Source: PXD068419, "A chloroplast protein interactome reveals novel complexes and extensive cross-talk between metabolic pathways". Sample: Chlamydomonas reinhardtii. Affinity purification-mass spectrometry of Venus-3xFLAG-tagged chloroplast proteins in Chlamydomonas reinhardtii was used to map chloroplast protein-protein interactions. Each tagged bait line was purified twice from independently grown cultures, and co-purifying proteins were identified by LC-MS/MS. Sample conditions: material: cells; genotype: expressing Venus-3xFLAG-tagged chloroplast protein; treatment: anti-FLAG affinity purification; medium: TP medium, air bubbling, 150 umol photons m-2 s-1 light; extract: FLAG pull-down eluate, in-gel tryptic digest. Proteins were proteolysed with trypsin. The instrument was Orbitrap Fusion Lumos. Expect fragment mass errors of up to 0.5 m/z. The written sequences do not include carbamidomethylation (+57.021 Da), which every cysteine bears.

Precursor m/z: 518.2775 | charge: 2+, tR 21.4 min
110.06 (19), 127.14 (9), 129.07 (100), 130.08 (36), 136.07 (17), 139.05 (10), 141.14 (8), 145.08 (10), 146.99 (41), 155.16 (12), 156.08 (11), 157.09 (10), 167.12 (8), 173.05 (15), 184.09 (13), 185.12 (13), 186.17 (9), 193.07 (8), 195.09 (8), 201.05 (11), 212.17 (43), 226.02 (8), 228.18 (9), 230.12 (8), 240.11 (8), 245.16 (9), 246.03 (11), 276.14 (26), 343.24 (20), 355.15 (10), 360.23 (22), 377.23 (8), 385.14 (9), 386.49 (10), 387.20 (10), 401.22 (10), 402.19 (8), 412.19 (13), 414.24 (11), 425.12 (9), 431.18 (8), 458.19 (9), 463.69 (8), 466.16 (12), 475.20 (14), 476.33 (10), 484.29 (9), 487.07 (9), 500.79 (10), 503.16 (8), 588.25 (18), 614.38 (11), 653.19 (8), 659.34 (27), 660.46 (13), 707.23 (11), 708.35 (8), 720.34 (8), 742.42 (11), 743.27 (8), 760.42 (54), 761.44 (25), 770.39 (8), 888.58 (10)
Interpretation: M[Oxidation]KTAIDNVK
Reliability: 0.99
Other contenders: none close
Modifications: oxidation on M1; Formula: C43H78N12O15S; Theoretical neutral mass: 1034.5430 Da; Error: -2.5 ppm; Share of listed intensity explained: 43%; Cleavages seen: 8 of 8; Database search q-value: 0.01; Organism: Chlamydomonas reinhardtii; Measured neutral mass: 1034.540 Da; Stretches of unproven order: none
Peak identities: 129.07 (y1-H2O); 760.42 (y7); 146.99 (y1); 659.34 (y6); 276.14 (b2); 761.44 (y7+i); 360.23 (y3); 588.25 (y5); 475.20 (y4); 660.46 (y6+i); 246.03 (y2); 742.42 (y7-H2O); 888.58 (y8); 228.18 (y2-H2O); 458.19 (y4-NH3); 431.18 (b4-NH3); 377.23 (b3)